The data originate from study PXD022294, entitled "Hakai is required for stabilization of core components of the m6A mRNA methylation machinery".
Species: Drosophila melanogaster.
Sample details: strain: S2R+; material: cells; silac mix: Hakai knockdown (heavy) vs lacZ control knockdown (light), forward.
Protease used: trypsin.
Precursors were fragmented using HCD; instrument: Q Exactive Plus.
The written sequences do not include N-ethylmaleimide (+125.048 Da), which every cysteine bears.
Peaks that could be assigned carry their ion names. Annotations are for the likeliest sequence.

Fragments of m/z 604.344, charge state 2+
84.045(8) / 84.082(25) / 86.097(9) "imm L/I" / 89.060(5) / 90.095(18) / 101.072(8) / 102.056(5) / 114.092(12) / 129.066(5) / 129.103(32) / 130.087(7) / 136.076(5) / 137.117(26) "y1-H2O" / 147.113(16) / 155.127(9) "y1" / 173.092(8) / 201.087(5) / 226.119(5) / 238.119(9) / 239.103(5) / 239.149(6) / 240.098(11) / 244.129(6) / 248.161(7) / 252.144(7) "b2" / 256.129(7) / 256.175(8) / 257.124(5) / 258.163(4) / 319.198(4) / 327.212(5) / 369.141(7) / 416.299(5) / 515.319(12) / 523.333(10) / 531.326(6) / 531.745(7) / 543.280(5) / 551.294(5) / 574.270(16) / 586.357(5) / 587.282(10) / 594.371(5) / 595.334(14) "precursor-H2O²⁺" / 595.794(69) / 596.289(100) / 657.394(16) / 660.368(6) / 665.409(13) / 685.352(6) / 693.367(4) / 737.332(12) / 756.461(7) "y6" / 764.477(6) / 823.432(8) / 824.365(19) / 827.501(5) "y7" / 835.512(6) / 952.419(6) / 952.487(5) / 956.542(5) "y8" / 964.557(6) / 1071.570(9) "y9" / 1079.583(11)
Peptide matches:
* K[Label:13C(6)15N(2)]DEAFVIIEK[Label:13C(6)15N(2)] (weak, 40%)
* KSVREFVNTK (very weak, 5%)
More than one peptide fits the precursor and some of the fragments.
Observed mass: 1206.673 Da